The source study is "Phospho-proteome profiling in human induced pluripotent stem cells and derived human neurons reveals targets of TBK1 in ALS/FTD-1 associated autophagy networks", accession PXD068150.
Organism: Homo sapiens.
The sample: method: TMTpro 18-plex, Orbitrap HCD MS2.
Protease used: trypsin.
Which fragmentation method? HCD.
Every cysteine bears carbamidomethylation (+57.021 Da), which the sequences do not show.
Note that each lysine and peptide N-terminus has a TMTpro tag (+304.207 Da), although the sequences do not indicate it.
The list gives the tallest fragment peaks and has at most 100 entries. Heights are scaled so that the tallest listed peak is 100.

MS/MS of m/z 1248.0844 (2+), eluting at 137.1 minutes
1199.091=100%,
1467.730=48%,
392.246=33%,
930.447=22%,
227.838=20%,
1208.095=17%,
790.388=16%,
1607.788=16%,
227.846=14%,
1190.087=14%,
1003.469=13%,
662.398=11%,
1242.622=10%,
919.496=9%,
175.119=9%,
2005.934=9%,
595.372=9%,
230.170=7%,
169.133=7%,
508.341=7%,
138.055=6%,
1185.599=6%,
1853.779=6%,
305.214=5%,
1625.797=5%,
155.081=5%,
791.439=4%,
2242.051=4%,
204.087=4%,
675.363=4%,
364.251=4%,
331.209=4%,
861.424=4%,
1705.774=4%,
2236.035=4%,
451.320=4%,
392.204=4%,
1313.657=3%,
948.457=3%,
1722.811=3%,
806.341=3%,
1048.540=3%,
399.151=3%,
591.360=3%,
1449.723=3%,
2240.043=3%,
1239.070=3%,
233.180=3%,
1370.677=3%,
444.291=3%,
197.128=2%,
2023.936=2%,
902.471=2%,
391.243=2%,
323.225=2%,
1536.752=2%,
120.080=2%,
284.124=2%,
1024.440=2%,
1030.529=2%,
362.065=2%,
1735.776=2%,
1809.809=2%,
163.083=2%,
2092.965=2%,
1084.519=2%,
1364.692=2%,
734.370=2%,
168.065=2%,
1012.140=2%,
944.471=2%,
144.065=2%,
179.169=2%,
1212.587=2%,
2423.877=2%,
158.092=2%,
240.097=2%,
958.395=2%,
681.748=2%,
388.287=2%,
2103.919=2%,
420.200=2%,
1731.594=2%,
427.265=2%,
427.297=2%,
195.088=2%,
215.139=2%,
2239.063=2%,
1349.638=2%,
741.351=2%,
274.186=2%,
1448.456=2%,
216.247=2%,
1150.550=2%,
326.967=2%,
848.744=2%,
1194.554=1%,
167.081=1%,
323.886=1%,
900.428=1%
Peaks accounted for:
120.08 → imm. F
155.08 → int. PG
158.09 → y1-17
175.12 → y1
195.09 → int. GH
274.19 → y2
284.12 → int. PGE
305.21 → cleaved tag
331.21 → y3
364.25 → a1
392.25 → b1
399.15 → int. PGED
420.20 → int. PGAGH
427.27 → y4-17
444.29 → y4
591.36 → y5
662.40 → y6
675.36 → b4
734.37 → y14(2+)
790.39 → b5
791.44 → y7
861.42 → b6
902.47 → y8-17
919.50 → y8
930.45 → b7-98
1003.47 → y20-98(2+)
1030.53 → y9-18
1048.54 → y9
1084.52 → b9-98
1185.60 → y10
1199.09 → precursor-98(2+)
1212.59 → b11-98
1239.07 → precursor-18(2+)
1242.62 → y11
1313.66 → y12
1349.64 → b12-98
1370.68 → y13
1449.72 → y14-18
1467.73 → y14
1536.75 → y15-98
1607.79 → y16-98
1705.77 → y16
1722.81 → y17-98
1735.78 → b15-98
2005.93 → y20-98
2103.92 → y20
Match: SPGEDAS[Phospho]PGAGHEQEAFLGVR (confident)
Monoisotopic mass: 2494.1450 Da; Protein: Beta/gamma crystallin domain-containing protein 1 (CRYBG1, Q9Y4K1); Protein's organism: Homo sapiens; Measured neutral mass: 2494.154 Da; Order not shown by the fragments: P2-E4